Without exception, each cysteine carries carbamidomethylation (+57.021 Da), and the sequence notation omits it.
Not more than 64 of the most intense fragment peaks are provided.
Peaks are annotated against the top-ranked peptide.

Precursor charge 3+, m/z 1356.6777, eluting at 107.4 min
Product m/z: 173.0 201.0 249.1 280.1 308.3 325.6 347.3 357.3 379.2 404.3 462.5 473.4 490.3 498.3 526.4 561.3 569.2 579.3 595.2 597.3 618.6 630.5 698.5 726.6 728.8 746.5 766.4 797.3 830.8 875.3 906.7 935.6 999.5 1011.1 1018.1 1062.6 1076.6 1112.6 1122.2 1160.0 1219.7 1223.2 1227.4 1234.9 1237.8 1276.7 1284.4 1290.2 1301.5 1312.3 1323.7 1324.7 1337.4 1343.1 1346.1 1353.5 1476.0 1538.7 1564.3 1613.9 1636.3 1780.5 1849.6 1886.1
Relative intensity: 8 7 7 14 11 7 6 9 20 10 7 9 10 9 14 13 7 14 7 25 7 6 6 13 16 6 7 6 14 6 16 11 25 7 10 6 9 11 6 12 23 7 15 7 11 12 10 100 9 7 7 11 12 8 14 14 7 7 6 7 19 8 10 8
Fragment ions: 201.0: b2; 280.1: b3-H2O; 404.3: y3; 490.3: b5-H2O; 561.3: b6-H2O; 579.3: b6; 698.5: a7; 726.6: b7; 728.8: y6; 797.3: b8; 1062.6: a11; 1276.7: y11; 1636.3: y29++; 1780.5: y32++
Potential peptides:
#1 EAPPIAFAPVPVFTWTGFYAGLHTGYAFTDNPNIQTR as its M+1 isotope (prob. 55%)
Neutral mass: 4067.011 Da (M+1 peak)

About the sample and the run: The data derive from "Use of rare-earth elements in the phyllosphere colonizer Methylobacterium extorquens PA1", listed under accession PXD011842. The analysed material came from Methylorubrum extorquens PA1. The sample: strain: PA1; material: bacterial cells. Proteins were cut into peptides with trypsin. Acquired on Orbitrap Fusion with HCD. The fragment scans are low resolution (about ±0.5 m/z).